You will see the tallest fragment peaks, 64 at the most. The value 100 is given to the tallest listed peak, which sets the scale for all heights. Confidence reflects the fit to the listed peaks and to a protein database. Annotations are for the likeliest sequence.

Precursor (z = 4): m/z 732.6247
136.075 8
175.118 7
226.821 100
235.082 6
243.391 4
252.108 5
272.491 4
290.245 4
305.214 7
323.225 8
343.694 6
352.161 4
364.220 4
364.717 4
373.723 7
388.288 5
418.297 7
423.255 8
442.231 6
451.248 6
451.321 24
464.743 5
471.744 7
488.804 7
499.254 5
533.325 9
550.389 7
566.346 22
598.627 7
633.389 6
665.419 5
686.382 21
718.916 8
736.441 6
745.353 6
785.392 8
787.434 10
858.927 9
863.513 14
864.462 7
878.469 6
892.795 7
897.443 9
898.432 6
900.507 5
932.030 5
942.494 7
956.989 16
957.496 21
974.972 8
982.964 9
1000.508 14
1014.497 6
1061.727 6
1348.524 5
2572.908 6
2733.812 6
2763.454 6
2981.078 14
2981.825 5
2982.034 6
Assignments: 136.075 -> imm Y | 175.118 -> y1 | 305.214 -> tag ion | 343.694 -> y6^2 | 464.743 -> b6^2 | 499.254 -> b7-H2O^2 | 686.382 -> y6 | 785.392 -> y15^2 | 787.434 -> y7 | 858.927 -> y16^2 | 897.443 -> b15^2 | 900.507 -> y8 | 956.989 -> y18^2 | 957.496 -> y18^2 13C | 1000.508 -> y19^2 | 1014.497 -> b17^2
Match: (tmtpro)-NHDTGVSPVFAGGVEYAITPEIATR with a sodium ion in place of a proton (+21.982 Da) (unlocalised) 0.40; else anything else 0.60

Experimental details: Proteins were proteolysed with trypsin. Data were collected on Orbitrap Fusion Lumos.